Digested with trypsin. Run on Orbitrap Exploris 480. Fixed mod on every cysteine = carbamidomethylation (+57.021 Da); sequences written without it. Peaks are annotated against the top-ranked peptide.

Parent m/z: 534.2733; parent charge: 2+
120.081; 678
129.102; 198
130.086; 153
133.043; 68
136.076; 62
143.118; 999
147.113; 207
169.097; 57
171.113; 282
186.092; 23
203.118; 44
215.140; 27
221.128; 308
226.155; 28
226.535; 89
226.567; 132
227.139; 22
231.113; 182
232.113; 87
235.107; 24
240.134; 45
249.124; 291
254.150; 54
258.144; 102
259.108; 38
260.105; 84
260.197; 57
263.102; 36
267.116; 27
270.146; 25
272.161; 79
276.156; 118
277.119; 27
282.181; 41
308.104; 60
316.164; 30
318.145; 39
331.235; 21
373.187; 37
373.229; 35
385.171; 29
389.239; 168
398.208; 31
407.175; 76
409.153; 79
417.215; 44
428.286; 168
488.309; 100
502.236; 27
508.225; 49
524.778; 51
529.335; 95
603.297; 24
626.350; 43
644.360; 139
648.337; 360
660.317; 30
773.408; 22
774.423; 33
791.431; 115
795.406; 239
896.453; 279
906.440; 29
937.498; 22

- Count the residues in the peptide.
  It contains 9 residues.

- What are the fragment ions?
  147.113 y_1
260.197 y_2
331.235 y_3
428.286 y_4
529.335 y_5
644.360 y_6
791.431 y_7
277.119 b_2
129.102 y_1-18
130.086 y_1-17
626.350 y_6-18
259.108 b_2-18
249.124 a_2
270.146 internal TPA
282.181 internal PAL
385.171 internal DTPA
120.081 F immonium

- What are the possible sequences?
  EFFDTPALK
Confidence in the match: 99%